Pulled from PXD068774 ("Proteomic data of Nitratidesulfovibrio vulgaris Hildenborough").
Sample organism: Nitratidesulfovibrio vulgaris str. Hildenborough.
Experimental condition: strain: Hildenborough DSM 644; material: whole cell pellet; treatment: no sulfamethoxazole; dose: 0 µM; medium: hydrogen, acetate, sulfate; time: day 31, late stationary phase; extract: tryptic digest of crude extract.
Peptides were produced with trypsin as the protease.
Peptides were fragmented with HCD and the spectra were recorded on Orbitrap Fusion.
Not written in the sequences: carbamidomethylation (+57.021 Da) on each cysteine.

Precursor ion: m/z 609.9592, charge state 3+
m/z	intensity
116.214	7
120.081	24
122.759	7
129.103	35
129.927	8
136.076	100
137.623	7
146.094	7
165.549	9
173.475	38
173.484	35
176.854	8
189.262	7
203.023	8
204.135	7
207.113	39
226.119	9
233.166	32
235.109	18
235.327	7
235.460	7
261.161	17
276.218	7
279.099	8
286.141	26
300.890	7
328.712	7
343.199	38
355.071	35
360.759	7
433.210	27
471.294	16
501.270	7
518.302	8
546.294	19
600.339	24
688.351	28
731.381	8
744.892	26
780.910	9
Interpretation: FLGDIIYDCMEKPGAV (strong, 90%)
Formula: C82H126N18O25S2; Calculated monoisotopic mass: 1826.8583 Da; Precursor mass error: -1.4 ppm; Intensity explained: 48%; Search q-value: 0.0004; Source protein: Ferredoxin, 4Fe-4S, putative (DVU_0264, Q72FF0); Position in protein: 424-439; Observed mass: 1826.856 Da; Residues whose order the peaks leave open: F1-L2, G3-D4, I6-C9, P13-V16
Interpreted peaks:
* 343.20 = y(4)
* 471.29 = y(5)
* 600.34 = y(6)
* 731.38 = y(7)
* 261.16 = b(2)
* 433.21 = b(4)
* 546.29 = b(5)
* 233.17 = a(2)
* 518.30 = a(5)
* 226.12 = int PGA
* 279.10 = int YD
* 286.14 = int LGD
* 120.08 = imm F
* 136.08 = imm Y